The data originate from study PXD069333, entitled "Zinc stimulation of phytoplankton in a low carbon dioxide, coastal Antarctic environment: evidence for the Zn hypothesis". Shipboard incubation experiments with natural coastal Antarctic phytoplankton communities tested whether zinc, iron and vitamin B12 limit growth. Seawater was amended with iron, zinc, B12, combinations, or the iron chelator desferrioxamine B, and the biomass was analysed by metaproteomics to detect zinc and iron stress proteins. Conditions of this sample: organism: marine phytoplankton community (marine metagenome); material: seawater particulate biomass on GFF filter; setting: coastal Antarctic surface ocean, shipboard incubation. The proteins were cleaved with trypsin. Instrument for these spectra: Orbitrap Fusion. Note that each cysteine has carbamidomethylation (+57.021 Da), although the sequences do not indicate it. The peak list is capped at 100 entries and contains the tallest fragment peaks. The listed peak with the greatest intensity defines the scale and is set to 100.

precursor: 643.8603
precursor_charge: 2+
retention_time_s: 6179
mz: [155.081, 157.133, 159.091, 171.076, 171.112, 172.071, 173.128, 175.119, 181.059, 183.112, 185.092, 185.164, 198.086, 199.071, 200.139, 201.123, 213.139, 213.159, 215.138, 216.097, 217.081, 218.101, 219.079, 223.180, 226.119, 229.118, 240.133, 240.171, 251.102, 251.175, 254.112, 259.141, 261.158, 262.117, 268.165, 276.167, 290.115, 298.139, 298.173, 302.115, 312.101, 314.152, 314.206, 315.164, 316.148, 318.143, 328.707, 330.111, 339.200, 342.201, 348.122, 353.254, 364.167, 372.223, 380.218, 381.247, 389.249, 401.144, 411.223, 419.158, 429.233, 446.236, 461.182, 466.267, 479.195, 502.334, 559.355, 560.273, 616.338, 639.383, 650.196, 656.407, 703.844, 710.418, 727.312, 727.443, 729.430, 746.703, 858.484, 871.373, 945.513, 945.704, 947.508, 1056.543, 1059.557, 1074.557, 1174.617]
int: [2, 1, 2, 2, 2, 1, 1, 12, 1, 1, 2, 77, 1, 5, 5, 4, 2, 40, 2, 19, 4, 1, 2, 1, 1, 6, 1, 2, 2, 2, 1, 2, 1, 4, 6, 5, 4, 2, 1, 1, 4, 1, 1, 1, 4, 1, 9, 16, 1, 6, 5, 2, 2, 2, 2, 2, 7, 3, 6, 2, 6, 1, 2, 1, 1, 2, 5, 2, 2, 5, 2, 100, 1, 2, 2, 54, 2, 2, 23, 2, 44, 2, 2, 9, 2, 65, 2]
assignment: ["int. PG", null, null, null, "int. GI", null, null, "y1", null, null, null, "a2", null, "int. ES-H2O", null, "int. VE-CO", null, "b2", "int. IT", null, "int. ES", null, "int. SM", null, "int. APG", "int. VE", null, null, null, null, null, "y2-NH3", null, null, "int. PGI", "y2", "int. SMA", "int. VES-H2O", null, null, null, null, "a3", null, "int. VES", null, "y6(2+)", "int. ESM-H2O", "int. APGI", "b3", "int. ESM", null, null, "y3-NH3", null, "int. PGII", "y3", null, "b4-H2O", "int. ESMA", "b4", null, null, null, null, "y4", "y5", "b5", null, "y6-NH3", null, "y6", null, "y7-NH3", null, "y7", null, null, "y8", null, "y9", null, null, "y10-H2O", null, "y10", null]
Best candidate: LVESMAPGIITR (high, 99%)
Molecular formula: C56H99N15O17S
Precursor error: -0.3 ppm
Backbone bonds with an ion: 10 of 11
Residues whose order the peaks leave open: L1-V2